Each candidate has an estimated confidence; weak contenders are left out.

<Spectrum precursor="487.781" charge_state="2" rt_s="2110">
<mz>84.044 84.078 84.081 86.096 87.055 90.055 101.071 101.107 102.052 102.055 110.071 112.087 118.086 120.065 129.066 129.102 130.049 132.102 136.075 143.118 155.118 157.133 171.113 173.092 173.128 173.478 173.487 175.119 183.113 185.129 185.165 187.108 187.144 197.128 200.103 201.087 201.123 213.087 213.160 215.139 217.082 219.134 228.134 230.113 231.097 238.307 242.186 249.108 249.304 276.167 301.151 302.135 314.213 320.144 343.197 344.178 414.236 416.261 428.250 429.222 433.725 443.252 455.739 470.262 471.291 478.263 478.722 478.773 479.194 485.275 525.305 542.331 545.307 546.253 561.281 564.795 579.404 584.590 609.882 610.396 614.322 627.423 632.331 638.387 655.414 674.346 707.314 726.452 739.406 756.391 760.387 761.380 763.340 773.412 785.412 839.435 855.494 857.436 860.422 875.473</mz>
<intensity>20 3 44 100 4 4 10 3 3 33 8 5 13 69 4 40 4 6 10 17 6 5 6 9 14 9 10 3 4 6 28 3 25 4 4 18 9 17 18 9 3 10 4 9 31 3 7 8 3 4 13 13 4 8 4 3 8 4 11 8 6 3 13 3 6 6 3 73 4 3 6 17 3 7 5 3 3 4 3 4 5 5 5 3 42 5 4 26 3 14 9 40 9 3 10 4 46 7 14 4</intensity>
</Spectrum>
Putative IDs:
1. KLTQAIAET [high]
Modifications: none
Calculated monoisotopic mass: 973.5444 Da
Bonds covered: 7 of 8
Species: Homo sapiens
Residues whose order the peaks leave open: K1-L2
Peak identities:
* 84.04 = imm(E-H2O)
* 84.08 = imm(K-NH3)
* 86.10 = imm(L/I)
* 101.07 = imm(Q)
* 101.11 = a1
* 102.06 = y1-H2O
* 120.07 = y1
* 157.13 = internal-AI-CO
* 173.09 = internal-AE-CO
* 185.13 = internal-AI
* 187.14 = internal-LT-CO
* 197.13 = internal-LT-H2O
* 200.10 = internal-QA
* 201.09 = internal-AE
* 215.14 = internal-LT
* 230.11 = internal-TQ
* 231.10 = y2-H2O
* 242.19 = b2
* 249.11 = y2
* 301.15 = internal-TQA
* 302.14 = y3-H2O
* 320.14 = y3
* 343.20 = internal-LTQ
* 414.24 = internal-LTQA
* 428.25 = b8++
* 471.29 = b4
* 478.77 = precursor-H2O++
* 525.31 = b5-NH3
* 542.33 = b5
* 627.42 = a6
* 632.33 = y6
* 638.39 = b6-NH3
* 655.41 = b6
* 726.45 = b7
* 855.49 = b8

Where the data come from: The biological material was derived from Homo sapiens. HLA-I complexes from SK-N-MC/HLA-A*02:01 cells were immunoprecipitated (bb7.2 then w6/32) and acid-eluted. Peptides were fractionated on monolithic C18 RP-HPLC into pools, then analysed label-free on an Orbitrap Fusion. Sample details: run type: fraction series; strain: SK-N-MC expressing HLA-A*02:01; material: cells; health: Ewing sarcoma; treatment: interferon gamma; dose: 100 IU/mL; time: 24 h; extract: HLA class I peptides (bb7.2 immunoprecipitation); fraction: 2. Data were acquired on peptides that had not been treated with a protease. Fragmentation: HCD; instrument: Orbitrap Fusion.